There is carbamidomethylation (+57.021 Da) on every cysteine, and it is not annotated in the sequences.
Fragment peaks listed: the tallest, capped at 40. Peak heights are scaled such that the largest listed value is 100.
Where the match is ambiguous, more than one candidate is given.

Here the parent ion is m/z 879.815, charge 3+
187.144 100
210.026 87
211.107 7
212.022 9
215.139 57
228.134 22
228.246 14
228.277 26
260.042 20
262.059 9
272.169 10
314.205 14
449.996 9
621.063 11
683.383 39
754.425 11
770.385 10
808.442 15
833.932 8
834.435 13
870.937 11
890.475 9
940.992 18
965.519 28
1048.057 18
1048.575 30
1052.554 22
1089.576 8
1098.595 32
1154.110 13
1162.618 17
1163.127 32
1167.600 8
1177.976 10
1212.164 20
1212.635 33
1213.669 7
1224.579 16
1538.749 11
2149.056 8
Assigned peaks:
| m/z | ion |
|---|---|
| 272.169 | y2 |
| 683.383 | y6 |
| 754.425 | y7 |
| 965.519 | y9 |
| 1052.554 | y10 |
| 1224.579 | y12 |
| 1538.749 | y15 |
| 833.932 | y16^2+ |
| 890.475 | y17^2+ |
| 940.992 | y18^2+ |
| 1048.057 | y20^2+ |
| 1098.595 | y21^2+ |
| 1162.618 | y22^2+ |
| 1212.164 | y23^2+ |
| 215.139 | b2 |
| 314.205 | b3 |
| 1089.576 | y21-H2O^2+ |
| 1154.110 | y22-NH3^2+ |
| 187.144 | a2 |
| 228.134 | int VQ |
| 834.435 | y16^2+ M+1 |
| 1163.127 | y22^2+ M+1 |
Proposed peptides:
* TIVQTTLTLKGEKGDSPNAPVSQPR | secure
Modified residues: none | Theoretical neutral mass: 2636.4133 Da | Backbone bonds with an ion: 14 of 24 | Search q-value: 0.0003

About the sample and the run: The sample was sourced from Temnothorax nylanderi. Enzymatic digestion was performed using trypsin. Instrument: Q Exactive HF (fragmentation by HCD).